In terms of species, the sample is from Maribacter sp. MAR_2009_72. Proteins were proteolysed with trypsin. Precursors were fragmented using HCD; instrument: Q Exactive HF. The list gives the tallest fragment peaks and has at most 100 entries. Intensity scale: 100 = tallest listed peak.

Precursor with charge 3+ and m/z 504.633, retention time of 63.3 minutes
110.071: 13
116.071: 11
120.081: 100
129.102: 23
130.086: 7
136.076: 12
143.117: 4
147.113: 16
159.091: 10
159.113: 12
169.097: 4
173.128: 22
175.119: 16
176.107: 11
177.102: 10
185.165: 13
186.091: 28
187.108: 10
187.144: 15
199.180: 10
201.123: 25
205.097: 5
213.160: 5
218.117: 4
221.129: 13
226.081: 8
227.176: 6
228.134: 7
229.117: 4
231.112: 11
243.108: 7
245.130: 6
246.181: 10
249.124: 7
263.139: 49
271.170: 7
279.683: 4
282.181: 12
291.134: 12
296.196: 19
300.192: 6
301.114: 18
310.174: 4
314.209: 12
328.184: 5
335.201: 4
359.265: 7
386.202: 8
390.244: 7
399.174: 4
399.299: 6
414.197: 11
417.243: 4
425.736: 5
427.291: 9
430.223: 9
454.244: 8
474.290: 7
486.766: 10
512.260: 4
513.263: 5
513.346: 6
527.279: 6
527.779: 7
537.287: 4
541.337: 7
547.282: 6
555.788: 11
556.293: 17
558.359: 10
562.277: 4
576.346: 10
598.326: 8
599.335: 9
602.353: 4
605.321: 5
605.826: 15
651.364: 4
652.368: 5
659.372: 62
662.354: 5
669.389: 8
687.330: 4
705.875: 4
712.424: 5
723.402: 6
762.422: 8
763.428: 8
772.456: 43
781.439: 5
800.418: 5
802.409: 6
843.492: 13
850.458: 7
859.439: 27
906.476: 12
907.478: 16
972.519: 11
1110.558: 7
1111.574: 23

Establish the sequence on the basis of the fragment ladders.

Converting the precursor at m/z 504.633 (3+) to neutral mass gives 1510.877 Da.

y ladder from the C-terminus, baseline water + proton = 19.018:
y1 147.113: +128.095 = K
y2 246.181: +99.068 = V
y3 359.265: +113.084 = L/I
y4 474.290: +115.025 = D
y5 602.353: +128.063 = Q
y6 659.372: +57.019 = G
y7 772.456: +113.084 = L/I
y8 843.492: +71.036 = A
The whole peptide (MH+) lies 668.39 above the last y ion, matching a stretch that the mass alone does not identify

b series from the N-terminal end, starting value H+ (1.007):
b2 201.123: +200.116 = a gap consistent with L/I + S, or T + V
b3 314.209: +113.086 = L/I
b4 427.291: +113.082 = L/I
b5 541.337: +114.046 = N
b6 669.389: +128.052 = Q

What the steps support is {200.116}LLNQALGQDLVK; they leave the rest open. L = Leu or Ile.

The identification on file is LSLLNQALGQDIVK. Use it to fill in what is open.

- LS: calculated 200.116, observed 200.116
Total: 1510.872 Da calculated, 1510.877 Da from the precursor.

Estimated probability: 99%
Peak annotations: 129.102 = y1-18, 130.086 = y1-17, 147.113 = y1, 173.128 = a2, 201.123 = b2, 246.181 = y2, 296.196 = b3-18, 301.114 = internal-GQD, 314.209 = b3, 328.184 = internal-DIV, 359.265 = y3, 399.299 = a4, 414.197 = internal-LGQD, 427.291 = b4, 474.290 = y4, 541.337 = b5, 602.353 = y5, 652.368 = b6-17, 659.372 = y6, 669.389 = b6, 723.402 = b7-17, 772.456 = y7, 843.492 = y8
Likely co-fragmented peptide: VSLVGFGSWSVSKR [z=3] - 175.119 = y1, 187.108 = b2, 300.192 = b3, 390.244 = y3, 576.346 = y5, 762.422 = y6, 906.476 = y8